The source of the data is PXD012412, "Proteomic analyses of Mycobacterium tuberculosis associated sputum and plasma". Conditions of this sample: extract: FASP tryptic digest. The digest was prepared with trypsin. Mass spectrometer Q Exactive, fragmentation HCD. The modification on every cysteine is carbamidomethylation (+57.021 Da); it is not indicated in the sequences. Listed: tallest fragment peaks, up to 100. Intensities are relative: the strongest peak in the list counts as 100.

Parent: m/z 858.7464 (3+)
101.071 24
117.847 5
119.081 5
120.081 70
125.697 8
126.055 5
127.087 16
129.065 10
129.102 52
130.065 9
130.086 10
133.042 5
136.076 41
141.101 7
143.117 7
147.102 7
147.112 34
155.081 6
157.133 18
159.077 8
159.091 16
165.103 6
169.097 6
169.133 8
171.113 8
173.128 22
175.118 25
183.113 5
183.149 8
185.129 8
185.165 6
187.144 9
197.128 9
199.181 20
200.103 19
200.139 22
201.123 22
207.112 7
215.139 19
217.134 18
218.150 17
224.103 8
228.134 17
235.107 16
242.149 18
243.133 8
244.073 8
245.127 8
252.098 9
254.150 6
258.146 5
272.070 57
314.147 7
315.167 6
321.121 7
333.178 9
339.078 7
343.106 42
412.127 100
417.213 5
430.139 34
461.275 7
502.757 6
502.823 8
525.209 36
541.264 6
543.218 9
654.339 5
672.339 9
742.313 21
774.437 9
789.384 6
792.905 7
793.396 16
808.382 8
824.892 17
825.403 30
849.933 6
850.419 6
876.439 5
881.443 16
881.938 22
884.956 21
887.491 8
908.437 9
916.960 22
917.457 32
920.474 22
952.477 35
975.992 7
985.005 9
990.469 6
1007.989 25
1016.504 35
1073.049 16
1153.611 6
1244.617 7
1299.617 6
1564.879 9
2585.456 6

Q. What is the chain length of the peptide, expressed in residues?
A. Length: 24 residues.

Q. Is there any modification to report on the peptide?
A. Yes, the peptide carries cyclisation to pyroglutamate on the N-terminus and oxidation on M18.

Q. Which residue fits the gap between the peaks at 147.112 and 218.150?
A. With a residue mass of 71.037, alanine (A) matches the gap of 71.038.

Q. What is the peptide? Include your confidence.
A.
1. (-17.03)-QCASLQAAIADAEQRGEM(+15.99)ALKDAK (prob. 0.99)

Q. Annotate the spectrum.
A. 147.112 = y1, 218.150 = y2, 333.178 = y3, 461.275 = y4, 789.384 = y14^2+, 824.892 = y15^2+, 881.443 = y16^2+, 916.960 = y17^2+, 952.477 = y18^2+, 1016.504 = y19^2+, 1073.049 = y20^2+, 272.070 = b2, 343.106 = b3, 430.139 = b4, 543.218 = b5, 742.313 = b7, 129.102 = y1-18, 130.086 = y1-17, 200.139 = y2-18, 201.123 = y2-17, 315.167 = y3-18, 792.905 = y15-64^2+, 884.956 = y17-64^2+, 920.474 = y18-64^2+, 1007.989 = y19-17^2+, 412.127 = b4-18, 525.209 = b5-18, 908.437 = b9-18, 244.073 = a2, 101.071 = immonium Q, 133.042 = immonium C(cam), 881.938 = y16^2+ 13C, 917.457 = y17^2+ 13C

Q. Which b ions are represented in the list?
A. b2, b3, b4, b5 and b7.

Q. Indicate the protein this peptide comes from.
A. Keratin, type II cytoskeletal 6C (KRT6C, P48668, Homo sapiens), residues 401 to 424.

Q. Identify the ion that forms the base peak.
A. The signal at m/z 412.127 corresponds to b4-18, namely the first 4 residues (QCAS), charge 1+ after loss of water.

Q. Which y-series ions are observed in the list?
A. y1, y2, y3, y4, y14, y15, y16, y17, y18, y19 and y20.